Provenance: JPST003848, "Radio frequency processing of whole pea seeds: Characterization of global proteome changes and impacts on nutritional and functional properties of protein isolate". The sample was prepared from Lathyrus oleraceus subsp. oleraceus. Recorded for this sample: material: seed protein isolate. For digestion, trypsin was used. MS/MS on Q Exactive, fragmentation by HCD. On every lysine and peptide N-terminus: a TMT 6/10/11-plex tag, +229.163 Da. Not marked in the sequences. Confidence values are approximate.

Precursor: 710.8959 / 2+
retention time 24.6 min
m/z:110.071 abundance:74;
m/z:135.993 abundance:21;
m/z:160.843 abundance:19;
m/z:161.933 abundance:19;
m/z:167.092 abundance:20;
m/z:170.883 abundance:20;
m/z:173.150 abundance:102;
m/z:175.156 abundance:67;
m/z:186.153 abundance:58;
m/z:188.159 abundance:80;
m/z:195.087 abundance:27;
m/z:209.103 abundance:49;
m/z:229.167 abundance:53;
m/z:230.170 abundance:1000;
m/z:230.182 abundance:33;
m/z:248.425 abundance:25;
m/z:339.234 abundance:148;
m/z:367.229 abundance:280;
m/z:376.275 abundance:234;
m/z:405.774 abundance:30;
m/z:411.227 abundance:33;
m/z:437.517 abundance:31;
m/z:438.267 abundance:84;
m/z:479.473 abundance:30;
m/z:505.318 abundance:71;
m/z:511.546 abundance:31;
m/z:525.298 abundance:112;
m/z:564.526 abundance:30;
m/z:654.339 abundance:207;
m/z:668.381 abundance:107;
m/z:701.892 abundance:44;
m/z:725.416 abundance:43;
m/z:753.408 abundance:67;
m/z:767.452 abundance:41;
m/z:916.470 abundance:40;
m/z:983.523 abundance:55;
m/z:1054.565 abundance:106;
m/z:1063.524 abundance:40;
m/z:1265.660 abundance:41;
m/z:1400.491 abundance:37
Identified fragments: 376.275 (y1) | 505.318 (y2) | 668.381 (y3) | 767.452 (y4) | 983.523 (y6) | 1054.565 (y7) | 367.229 (b1) | 438.267 (b2) | 525.298 (b3) | 654.339 (b4) | 753.408 (b5) | 916.470 (b6) | 339.234 (a1) | 725.416 (a5) | 701.892 (p-H2O 2+) | 110.071 (immonium H) | 230.170 (cleaved tag)
Ranked matches:
  HASEVYEK: 0.99
Modified residues: only the fixed ones
Explained intensity: 75%
Observed mass: 1419.777 Da